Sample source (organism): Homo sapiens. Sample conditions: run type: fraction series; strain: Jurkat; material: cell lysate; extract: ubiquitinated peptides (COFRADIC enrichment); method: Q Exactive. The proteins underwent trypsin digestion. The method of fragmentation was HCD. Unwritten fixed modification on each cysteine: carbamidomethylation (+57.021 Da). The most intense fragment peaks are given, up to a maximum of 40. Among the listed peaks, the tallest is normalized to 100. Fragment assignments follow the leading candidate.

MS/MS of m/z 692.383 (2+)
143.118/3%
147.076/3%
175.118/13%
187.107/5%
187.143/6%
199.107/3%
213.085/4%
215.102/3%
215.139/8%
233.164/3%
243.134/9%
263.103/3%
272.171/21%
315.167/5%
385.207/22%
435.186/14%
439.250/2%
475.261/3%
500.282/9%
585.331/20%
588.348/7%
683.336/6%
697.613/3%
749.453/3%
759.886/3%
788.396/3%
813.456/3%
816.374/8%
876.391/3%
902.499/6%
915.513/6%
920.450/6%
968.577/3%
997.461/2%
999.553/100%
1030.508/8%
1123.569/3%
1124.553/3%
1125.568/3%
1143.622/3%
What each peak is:
175.12: y1
315.17: int. SNI
385.21: b3
475.26: y4
500.28: y9^2
588.35: y5
683.34: b6
902.50: y8
999.55: y9
Call: [Acetyl]-DVKPSNILVNSR (likely, 70%); else DVK[Acetyl]PSNILVNSR (long shot, 30%)
Observed mass: 1382.751 Da